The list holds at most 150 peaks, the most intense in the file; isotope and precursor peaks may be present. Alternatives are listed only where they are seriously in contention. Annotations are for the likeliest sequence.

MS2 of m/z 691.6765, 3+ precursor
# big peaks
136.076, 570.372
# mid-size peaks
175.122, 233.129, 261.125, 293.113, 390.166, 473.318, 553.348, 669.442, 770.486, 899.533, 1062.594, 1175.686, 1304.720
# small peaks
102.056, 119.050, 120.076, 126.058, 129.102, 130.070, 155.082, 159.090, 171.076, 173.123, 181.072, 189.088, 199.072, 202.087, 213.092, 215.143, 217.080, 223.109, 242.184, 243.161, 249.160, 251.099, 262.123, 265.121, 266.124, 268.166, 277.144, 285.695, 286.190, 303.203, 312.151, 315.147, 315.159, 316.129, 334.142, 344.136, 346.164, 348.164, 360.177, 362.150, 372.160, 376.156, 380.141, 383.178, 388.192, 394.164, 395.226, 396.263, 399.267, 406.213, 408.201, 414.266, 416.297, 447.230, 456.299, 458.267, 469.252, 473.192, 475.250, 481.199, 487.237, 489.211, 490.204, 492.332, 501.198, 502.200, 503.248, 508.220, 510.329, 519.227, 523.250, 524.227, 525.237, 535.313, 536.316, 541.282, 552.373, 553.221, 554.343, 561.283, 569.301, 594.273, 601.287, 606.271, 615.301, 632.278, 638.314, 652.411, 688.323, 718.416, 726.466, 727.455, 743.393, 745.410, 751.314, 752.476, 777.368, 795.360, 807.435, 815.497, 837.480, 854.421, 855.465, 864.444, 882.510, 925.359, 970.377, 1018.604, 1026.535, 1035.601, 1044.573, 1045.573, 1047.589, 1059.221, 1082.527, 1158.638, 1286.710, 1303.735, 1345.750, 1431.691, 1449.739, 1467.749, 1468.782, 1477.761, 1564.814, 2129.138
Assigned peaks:
175.122  y1
416.297  y3
473.318  y4
570.372  y5
285.695  y5(2+)
669.442  y6
770.486  y7
899.533  y8
1062.594  y9
1175.686  y10
1304.720  y11
1564.814  y13
217.080  b2
380.141  b3
286.190  y2-NH3
399.267  y3-NH3
456.299  y4-NH3
553.348  y5-NH3
652.411  y6-NH3
752.476  y7-H2O
882.510  y8-NH3
1044.573  y9-H2O
1158.638  y10-NH3
1286.710  y11-H2O
199.072  b2-H2O
102.056  a1
189.088  a2
155.082  int. PG
233.129  int. PY-CO
242.184  int. LK
261.125  int. PY
265.121  int. YE-CO
268.166  int. PGL
293.113  int. YE
390.166  int. YEP
396.263  int. PGLK
503.248  int. PYEL
795.360  int. PYELYE
136.076  imm. Y
1045.573  y9-H2O M+1
ID: ESYEPYELYETVPGLKR
Certainty: confident, 99%
Also possible: none found
Modifications: none
Matched intensity: 68%
Backbone bonds with an ion: 13 of 16
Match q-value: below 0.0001
Protein: Alpha-1,4 glucan phosphorylase (Cgl1308, Q8NQW4)
Position in protein: 691-707
Measured neutral mass: 2072.008 Da
Residues whose order the peaks leave open: E1-S2, P5-Y6, L15-K16

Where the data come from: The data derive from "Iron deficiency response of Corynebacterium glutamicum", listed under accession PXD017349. The sample material stems from Corynebacterium glutamicum ATCC 13032. Sample details: strain: ATCC 13032; genotype: wild type; material: cells; medium: glucose minimal medium; time: late exponential phase; treatment: regular iron; dose: 36 µM iron. Proteins were digested with trypsin. Acquired on TripleTOF 6600.